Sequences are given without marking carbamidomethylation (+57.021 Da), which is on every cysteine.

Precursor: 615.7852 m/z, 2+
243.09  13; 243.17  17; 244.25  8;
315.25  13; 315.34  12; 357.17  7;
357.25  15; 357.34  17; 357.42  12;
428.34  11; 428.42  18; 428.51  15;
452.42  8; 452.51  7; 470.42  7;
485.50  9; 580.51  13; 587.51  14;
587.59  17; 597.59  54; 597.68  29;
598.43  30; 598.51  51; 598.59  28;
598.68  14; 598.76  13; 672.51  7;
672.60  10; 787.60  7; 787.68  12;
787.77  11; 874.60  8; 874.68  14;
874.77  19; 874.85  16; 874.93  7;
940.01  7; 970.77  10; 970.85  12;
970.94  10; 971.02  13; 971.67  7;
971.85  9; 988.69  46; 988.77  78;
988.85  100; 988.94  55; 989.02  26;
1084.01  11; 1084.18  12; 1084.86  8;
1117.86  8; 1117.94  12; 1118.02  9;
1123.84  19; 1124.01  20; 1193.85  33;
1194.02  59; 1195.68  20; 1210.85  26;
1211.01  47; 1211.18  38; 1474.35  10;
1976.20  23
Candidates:
1. IENSDQYAYK	0.85
Chemical formula: C54H79N13O20
Monoisotopic mass: 1229.5564 Da
Precursor mass error: -0.5 ppm
Explained intensity: 14%
Cleavages seen: 5 of 9
Source protein: Formamidopyrimidine-DNA glycosylase (mutM, A0AAE2EHC0)
Position in protein: 82-91
Neutral mass: 1229.556 Da
Peak assignments: 357.34 = b3 | 672.60 = y5 | 787.68 = y6 | 874.77 = y7 | 970.85 = y8-H2O | 988.85 = y8 | 1117.94 = y9

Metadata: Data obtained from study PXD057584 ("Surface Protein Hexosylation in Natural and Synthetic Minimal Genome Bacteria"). Organisms in this study: Mycoplasmoides genitalium G37 and Mycoplasma mycoides subsp. capri str. GM12. Sample details: strain: JCVI-Syn3A; material: membrane-enriched cell fraction; genotype: synthetic minimal genome; medium: SP4 medium with 3 mg/mL maltose; time: stationary phase; extract: trypsin/Lys-C digest, C18 cleanup. The enzyme used for digestion was trypsin. Spectra were acquired on LTQ Orbitrap Velos Pro. Fragment masses are of low resolution, good to about 0.5 m/z.